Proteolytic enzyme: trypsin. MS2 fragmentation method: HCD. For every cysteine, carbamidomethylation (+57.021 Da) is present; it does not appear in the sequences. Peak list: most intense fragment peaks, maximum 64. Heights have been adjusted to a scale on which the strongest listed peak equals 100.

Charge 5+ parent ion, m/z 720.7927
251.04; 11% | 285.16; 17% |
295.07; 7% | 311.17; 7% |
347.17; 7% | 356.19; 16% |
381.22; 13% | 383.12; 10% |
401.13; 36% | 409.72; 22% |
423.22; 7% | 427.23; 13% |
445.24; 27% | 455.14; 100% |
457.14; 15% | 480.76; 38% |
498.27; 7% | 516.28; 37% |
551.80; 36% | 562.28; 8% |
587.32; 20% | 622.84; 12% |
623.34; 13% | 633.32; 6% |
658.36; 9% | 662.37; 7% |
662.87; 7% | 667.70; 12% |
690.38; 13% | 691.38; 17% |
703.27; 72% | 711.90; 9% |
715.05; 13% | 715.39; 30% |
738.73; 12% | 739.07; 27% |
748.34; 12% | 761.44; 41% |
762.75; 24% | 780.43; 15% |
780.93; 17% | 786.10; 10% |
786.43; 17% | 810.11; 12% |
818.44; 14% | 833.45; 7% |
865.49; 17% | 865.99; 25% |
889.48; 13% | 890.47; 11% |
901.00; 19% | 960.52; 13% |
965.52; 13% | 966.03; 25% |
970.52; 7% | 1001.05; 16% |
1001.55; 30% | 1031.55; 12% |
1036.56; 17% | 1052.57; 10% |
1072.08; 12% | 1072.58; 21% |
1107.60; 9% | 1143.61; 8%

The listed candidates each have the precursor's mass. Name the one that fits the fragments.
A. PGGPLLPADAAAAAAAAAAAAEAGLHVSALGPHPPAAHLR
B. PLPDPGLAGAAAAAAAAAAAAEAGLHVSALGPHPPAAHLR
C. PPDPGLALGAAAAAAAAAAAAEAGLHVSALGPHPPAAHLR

Final answer: B, PLPDPGLAGAAAAAAAAAAAAEAGLHVSALGPHPPAAHLR. The counts of b and y ions that match are 23 for A, 25 for B and 23 for C.

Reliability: 99%
Peak annotations: internal AAAA = 285.16, y7++ = 381.22, b4 = 423.22, y13++ = 662.37, y20+++ = 667.70, b7 = 690.38, y21+++ = 691.38, y14++ = 711.90, y22+++ = 715.05, y22+++ isotope = 715.39, y23+++ = 738.73, y23+++ isotope = 739.07, y7 = 761.44, y15++ = 780.43, y15++ isotope = 780.93, y25+++ = 786.10, y25+++ isotope = 786.43, b9 = 818.44, y27+++ = 833.45, y17++ = 865.49, y17++ isotope = 865.99, b10 = 889.48, y18++ = 901.00, b11 = 960.52, y19++ = 965.52, y19++ isotope = 966.03, y20++ = 1001.05, y20++ isotope = 1001.55, b12 = 1031.55, y21++ = 1036.56, y10 = 1052.57, y22++ = 1072.08, y22++ isotope = 1072.58, y23++ = 1107.60